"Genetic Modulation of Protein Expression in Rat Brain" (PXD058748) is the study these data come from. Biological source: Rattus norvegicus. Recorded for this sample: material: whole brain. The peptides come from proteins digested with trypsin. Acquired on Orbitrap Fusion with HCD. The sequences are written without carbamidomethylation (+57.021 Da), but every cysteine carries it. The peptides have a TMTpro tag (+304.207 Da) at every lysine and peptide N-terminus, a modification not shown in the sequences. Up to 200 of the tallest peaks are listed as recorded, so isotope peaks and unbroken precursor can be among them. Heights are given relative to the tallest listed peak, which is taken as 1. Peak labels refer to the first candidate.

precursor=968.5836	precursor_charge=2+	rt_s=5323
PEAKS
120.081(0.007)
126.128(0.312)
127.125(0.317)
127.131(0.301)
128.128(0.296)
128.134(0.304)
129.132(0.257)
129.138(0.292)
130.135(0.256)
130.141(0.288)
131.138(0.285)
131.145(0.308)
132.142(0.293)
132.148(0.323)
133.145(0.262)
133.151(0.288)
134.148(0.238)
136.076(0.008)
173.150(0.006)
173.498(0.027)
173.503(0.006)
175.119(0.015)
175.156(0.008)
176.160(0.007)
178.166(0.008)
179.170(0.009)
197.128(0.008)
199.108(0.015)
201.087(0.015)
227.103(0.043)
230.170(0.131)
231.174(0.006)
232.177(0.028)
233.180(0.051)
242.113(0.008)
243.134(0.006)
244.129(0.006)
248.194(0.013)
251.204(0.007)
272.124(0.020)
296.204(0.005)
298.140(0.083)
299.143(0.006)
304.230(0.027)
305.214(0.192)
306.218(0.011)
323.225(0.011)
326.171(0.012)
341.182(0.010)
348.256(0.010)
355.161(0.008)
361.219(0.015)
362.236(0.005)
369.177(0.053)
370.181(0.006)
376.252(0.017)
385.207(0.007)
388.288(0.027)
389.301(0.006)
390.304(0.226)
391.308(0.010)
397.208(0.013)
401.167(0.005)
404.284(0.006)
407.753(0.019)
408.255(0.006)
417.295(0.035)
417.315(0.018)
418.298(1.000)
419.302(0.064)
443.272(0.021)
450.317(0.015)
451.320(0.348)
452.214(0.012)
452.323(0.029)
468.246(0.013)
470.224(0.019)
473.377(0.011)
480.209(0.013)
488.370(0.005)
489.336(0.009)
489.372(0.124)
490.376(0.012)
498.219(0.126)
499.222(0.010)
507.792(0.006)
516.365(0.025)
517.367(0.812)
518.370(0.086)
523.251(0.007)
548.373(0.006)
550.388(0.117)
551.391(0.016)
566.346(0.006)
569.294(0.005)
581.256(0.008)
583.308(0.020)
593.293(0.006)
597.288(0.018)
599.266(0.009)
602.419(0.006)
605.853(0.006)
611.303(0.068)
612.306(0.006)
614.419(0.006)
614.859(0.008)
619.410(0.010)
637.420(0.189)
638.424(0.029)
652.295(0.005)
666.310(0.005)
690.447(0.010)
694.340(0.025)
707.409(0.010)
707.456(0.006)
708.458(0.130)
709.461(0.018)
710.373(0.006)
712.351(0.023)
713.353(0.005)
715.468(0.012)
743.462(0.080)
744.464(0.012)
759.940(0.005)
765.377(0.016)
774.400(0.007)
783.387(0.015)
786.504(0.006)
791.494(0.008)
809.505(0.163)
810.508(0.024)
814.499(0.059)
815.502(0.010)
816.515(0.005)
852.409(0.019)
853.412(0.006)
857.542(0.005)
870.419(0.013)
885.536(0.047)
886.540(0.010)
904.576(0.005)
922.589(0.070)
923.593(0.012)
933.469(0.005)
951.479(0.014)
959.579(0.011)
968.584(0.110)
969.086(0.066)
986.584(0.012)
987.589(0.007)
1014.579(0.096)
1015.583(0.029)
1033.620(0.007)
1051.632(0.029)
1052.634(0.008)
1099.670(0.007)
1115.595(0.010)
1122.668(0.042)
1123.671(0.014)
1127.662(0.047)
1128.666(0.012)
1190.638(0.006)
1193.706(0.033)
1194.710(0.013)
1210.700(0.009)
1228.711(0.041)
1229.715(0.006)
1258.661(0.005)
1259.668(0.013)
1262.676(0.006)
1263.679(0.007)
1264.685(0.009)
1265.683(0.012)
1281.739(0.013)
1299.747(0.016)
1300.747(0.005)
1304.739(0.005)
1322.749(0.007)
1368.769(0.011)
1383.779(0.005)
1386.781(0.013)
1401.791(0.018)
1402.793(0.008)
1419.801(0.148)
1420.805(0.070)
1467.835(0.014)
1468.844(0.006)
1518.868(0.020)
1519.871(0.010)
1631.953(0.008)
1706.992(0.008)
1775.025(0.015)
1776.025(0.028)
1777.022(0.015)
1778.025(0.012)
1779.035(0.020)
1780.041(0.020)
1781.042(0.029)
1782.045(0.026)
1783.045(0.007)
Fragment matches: 451.320 y1+ +K, 550.388 y2+ +V, 637.420 y3+ +S, 708.458 y4+ +A, 809.505 y5+ +T, 922.589 y6+ +I, 1051.632 y7+ +E, 1122.668 y8+ +A, 1193.706 y9+ +A, 1322.749 y10+ +E, 1419.801 y11+ +P, 1518.868 y12+ +V, 759.940 y12++, 418.298 b1+ +L, 517.367 b2+ +V, 614.419 b3+ +P, 743.462 b4+ +E, 814.499 b5+ +A, 885.536 b6+ +A, 1014.579 b7+ +E, 1127.662 b8+ +I, 1228.711 b9+ +T, 1299.747 b10+ +A, 1386.781 b11+ +S, 619.410 y3-H2O+, 690.447 y4-H2O+, 791.494 y5-H2O+, 904.576 y6-H2O+, 1033.620 y7-H2O+, 1304.739 y10-H2O+, 1401.791 y11-H2O+, 1210.700 b9-H2O+, 1281.739 b10-H2O+, 1368.769 b11-H2O+, 1467.835 b12-H2O+, 390.304 a1+, 489.372 a2+, 715.468 a4+, 786.504 a5+, 857.542 a6+, 986.584 a7+, 1099.670 a8+, 959.579 p-H2O++, 968.584 p++, 197.128 VP internal, 199.108 PE-CO internal, 201.087 EA internal, 227.103 PE internal, 243.134 EI internal, 272.124 EAA internal, 298.140 PEA internal, 326.171 VPE internal, 369.177 PEAA internal, 385.207 AAEI internal, 397.208 VPEA internal, 401.167 EAAE internal, 498.219 PEAAE internal, 611.303 PEAAEI internal, 305.214 whole tag, 126.128 reporter, 127.125 reporter, 127.131 reporter, 128.128 reporter, 128.134 reporter, 129.132 reporter, 129.138 reporter, 130.135 reporter, 130.141 reporter, 131.138 reporter, 131.145 reporter, 132.142 reporter, 132.148 reporter, 133.145 reporter, 133.151 reporter, 134.148 reporter, 299.143 PEA internal iso1, 306.218 whole tag iso1, 370.181 PEAA internal iso1, 391.308 a1+ iso1, 419.302 b1+ iso1, 452.323 y1+ iso1, 490.376 a2+ iso1, 499.222 PEAAE internal iso1, 518.370 b2+ iso1, 551.391 y2+ iso1, 612.306 PEAAEI internal iso1, 638.424 y3+ iso1, 709.461 y4+ iso1, 744.464 b4+ iso1, 810.508 y5+ iso1, 815.502 b5+ iso1, 886.540 b6+ iso1, 923.593 y6+ iso1, 969.086 p++ iso1, 987.589 a7+ iso1, 1015.583 b7+ iso1, 1052.634 y7+ iso1, 1123.671 y8+ iso1, 1128.666 b8+ iso1, 1194.710 y9+ iso1, 1229.715 b9+ iso1, 1300.747 b10+ iso1, 1402.793 y11-H2O+ iso1, 1420.805 y11+ iso1, 1468.844 b12-H2O+ iso1, 1519.871 y12+ iso1
Best candidate: LVPEAAEITASVK (secure, 99%)
Theoretical neutral mass: 1935.1538 Da; Mass error: -0.6 ppm; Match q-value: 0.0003; Protein match: Protein RUFY3 (Rufy3, Q5FVJ0); Residues: 139-151; Measured neutral mass: 1935.153 Da